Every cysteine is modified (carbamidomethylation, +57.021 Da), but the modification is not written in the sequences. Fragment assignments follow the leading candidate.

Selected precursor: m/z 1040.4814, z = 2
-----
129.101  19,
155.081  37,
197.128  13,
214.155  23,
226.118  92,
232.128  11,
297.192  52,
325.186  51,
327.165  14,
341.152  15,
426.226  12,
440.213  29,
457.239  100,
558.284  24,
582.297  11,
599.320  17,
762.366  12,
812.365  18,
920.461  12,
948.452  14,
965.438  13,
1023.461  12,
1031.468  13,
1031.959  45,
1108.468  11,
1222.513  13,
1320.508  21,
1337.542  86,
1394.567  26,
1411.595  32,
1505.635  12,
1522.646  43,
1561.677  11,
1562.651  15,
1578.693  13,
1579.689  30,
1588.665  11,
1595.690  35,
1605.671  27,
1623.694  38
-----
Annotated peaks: {"232.128": "y2+ +VN", "457.239": "y5+ +PGA", "558.284": "y6+ +T", "599.320": "b5+", "948.452": "b7+ +YW", "1337.542": "b10+ +CND", "1394.567": "b11+ +G", "812.365": "b13++ +KT", "440.213": "y5-NH3+", "582.297": "b5-NH3+", "1505.635": "b12-NH3+", "965.438": "b17-H2O++", "214.155": "a2+", "920.461": "a7+", "1031.468": "parent-H2O++", "1031.959": "parent-NH3++", "226.118": "int. PGA", "325.186": "int. PGAV", "327.165": "int. TPGA"}
Assignment: QINSRYWCNDGKTPGAVN [0.90]
Modified residues: only the fixed ones
Elemental formula: C88H134N28O29S
Monoisotopic mass: 2078.9592 Da
Error: -5.3 ppm
Share of listed intensity explained: 57%
Cleavages seen: 7 of 17
Protein: Lysozyme C (LYZ, P61626)
Organism: Homo sapiens
Neutral mass: 2078.948 Da
Residues the ladder does not order: Q1-R5, Y6-W7, C8-D10, P14-A16, V17-N18

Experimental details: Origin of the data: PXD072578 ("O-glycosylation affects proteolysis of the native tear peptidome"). Source species: Homo sapiens. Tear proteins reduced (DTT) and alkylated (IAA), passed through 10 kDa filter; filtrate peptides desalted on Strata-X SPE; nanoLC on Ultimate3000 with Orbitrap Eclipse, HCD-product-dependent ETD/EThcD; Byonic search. Recorded for this sample: material: tear fluid; extract: endogenous peptides (10 kDa filtrate). Which protease was used? None; the peptides were measured undigested. Peptides were fragmented with HCD and the spectra were recorded on Orbitrap Eclipse.